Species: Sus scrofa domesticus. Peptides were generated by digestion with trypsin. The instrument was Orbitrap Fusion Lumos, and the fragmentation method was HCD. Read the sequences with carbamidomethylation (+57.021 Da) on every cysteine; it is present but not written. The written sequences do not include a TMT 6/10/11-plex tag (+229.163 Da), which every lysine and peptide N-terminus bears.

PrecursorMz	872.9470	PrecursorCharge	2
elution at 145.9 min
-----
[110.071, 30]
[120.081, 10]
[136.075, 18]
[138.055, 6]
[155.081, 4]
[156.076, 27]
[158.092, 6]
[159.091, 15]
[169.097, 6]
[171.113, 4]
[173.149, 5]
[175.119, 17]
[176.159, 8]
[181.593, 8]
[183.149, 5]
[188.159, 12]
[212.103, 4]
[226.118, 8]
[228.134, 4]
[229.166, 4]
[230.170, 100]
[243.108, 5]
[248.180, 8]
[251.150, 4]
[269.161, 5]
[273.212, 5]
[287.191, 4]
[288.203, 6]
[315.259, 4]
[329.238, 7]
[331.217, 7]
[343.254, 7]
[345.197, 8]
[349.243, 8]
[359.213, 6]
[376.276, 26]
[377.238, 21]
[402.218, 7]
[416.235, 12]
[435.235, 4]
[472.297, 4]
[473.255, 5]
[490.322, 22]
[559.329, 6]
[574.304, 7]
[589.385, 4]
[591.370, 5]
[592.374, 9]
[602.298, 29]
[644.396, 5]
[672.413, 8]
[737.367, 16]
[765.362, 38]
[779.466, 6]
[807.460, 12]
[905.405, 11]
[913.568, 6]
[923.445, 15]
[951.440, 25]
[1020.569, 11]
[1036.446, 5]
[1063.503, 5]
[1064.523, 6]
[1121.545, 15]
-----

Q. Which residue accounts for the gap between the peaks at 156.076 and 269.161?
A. The residue mass of leucine or isoleucine (L/I) is 113.084, which matches the gap of 113.085.

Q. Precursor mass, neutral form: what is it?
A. (m/z − 1.00728) × 2 = 1743.879 Da.

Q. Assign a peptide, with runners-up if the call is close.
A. ADGEYWLGLQNLH (99%)

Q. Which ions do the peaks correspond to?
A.
156.076  y1
269.161  y2
416.235  b2
473.255  b3
602.298  b4
765.362  b5
951.440  b6
1064.523  b7
1121.545  b8
251.150  y2-H2O
273.212  a1
574.304  a4
737.367  a5
923.445  a6
110.071  imm H
136.075  imm Y
159.091  imm W
230.170  intact tag

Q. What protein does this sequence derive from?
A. Microfibril-associated glycoprotein 4 (A0A8D1KC06), residues 193 to 205 (shared; other genes: 10).

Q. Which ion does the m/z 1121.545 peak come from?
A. Ion: b8. m/z: 1121.545. Corresponds to the first 8 residues (ADGEYWLG), charge 1+.

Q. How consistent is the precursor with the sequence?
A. The m/z calculates to 872.9464, so the error is +0.6 ppm.